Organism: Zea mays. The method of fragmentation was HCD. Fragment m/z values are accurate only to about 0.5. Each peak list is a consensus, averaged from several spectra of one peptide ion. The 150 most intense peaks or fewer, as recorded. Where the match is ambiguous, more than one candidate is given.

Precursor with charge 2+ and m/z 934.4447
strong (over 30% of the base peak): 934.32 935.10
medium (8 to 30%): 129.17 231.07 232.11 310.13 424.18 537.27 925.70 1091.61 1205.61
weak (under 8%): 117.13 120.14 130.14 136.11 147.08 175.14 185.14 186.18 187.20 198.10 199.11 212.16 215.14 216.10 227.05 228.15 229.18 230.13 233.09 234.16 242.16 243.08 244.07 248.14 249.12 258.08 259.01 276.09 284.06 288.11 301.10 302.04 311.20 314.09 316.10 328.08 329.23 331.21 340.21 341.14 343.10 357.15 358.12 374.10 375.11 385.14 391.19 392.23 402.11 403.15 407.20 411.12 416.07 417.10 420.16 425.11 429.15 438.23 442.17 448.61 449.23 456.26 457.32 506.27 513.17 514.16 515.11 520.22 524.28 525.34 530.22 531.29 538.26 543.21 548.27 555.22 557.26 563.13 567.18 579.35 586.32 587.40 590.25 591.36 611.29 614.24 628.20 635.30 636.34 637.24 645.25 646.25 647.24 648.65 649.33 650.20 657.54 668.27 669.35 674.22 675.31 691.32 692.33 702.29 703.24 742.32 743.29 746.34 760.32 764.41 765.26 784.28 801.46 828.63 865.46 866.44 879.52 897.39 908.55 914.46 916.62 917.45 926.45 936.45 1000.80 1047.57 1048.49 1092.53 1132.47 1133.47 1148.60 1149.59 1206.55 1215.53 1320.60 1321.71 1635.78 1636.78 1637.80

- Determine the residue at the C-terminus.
  Lysine, written K.

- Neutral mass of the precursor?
  It is 1866.875 Da, since (m/z − 1.00728) × 2 gives that value.

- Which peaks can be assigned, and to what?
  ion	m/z
y1 +K	147.08
y2 +Y	310.13
y3 +N	424.18
y4 +L	537.27
y5 +V	636.34
y6 +Q	764.41
y7 +T	865.46
y9 +PE	1091.61
y10 +G	1148.60
y11 +G	1205.61
y12 +D	1320.60
b2 +QF	276.09
b4 +GS	420.16
b5 +Q	548.27
y1-H2O	129.17
y3-NH3	407.20
y6-H2O	746.34
b2-H2O	258.08
b2-NH3	259.01
b3-NH3	316.10
b4-H2O	402.11
b4-NH3	403.15
b5-H2O	530.22
b6-H2O	645.25
b7-H2O	702.29
a2	248.14
a6	635.30
precursor-H2O++	925.70
Imm-F	120.14
Imm-Y	136.11
y4 iso1	538.26
y5 iso1	637.24
y7 iso1	866.44
y9 iso1	1092.53
y10 iso1	1149.59
y11 iso1	1206.55
y12 iso1	1321.71

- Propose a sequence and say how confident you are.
  QFGSQDGGPETQVLNYK
Certainty: 99%
Lower-ranked matches: none

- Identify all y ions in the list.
  y1, y2, y3, y4, y5, y6, y7, y9, y10, y11 and y12.

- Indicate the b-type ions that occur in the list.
  b2, b4 and b5.

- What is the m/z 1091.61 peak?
  m/z 1091.61 is identified as y9, representing the last 9 residues (PETQVLNYK), charge 1+.